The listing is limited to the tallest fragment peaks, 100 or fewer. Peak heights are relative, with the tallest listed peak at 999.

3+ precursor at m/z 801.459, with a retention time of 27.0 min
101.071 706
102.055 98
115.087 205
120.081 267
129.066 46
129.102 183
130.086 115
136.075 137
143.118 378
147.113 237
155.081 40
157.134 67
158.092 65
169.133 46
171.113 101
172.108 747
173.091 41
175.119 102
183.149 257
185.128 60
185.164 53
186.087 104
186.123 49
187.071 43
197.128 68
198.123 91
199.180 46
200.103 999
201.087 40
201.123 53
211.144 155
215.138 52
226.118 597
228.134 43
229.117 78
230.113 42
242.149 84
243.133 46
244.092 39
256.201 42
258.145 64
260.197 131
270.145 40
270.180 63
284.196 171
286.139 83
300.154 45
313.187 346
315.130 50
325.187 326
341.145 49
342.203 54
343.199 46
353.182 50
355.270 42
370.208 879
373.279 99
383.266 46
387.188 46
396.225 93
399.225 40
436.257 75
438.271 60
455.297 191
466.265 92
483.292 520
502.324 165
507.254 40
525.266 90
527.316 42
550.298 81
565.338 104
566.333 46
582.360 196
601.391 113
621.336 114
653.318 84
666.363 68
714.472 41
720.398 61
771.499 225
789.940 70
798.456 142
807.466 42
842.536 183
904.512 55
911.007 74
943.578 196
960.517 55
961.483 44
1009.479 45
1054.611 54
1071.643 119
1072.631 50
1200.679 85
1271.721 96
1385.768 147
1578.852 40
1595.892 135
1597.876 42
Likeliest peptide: (+57.02)-AALGIVPQPLNAEQTAGLVELLK [80%]
Fragment assignments: 101.071 (a1) | 102.055 (immonium E) | 129.066 (b1) | 129.102 (y1-H2O) | 130.086 (y1-NH3) | 143.118 (internal-LG-CO) | 147.113 (y1) | 155.081 (internal-TA-H2O) | 157.134 (internal-AL-CO) | 158.092 (internal-NA-CO) | 169.133 (internal-VP-CO) | 171.113 (internal-LG) | 172.108 (a2) | 173.091 (internal-TA) | 183.149 (internal-PL-CO) | 185.128 (internal-AL) | 186.087 (internal-NA) | 197.128 (internal-VP) | 198.123 (internal-PQ-CO) | 200.103 (b2) | 201.087 (internal-AE) | 201.123 (internal-VE-CO) | 211.144 (internal-PL) | 215.138 (internal-EL-CO) | 226.118 (internal-PQ) | 228.134 (internal-LN) | 229.117 (internal-VE) | 230.113 (internal-QT) | 242.149 (internal-ALG) | 243.133 (internal-EL) | 260.197 (y2) | 270.180 (internal-GIV) | 284.196 (internal-LGI) | 313.187 (b3) | 315.130 (internal-NAE) | 325.187 (internal-VPQ) | 342.203 (internal-LVE) | 343.199 (internal-TAGL) | 355.270 (y3-H2O) | 370.208 (b4) | 373.279 (y3) | 383.266 (internal-LGIV) | 396.225 (internal-PLNA) | 399.225 (internal-GLVE) | 436.257 (internal-PQPL) | 438.271 (internal-IVPQ) | 455.297 (a5) | 483.292 (b5) | 502.324 (y4) | 525.266 (internal-PLNAE) | 527.316 (y10-H2O++) | 550.298 (internal-PQPLN) | 582.360 (b6) | 601.391 (y5) | 621.336 (internal-PQPLNA) | 714.472 (y6) | 771.499 (y7) | 789.940 (y15-NH3++) | 798.456 (y15++) | 807.466 (b8) | 842.536 (y8) | 911.007 (y17++) | 943.578 (y9) | 1054.611 (y10-NH3) | 1071.643 (y10) | 1200.679 (y11) | 1271.721 (y12) | 1385.768 (y13) | 1595.892 (y15)

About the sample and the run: The digesting enzyme was trypsin. Instrument = Q Exactive HF; fragmentation = HCD.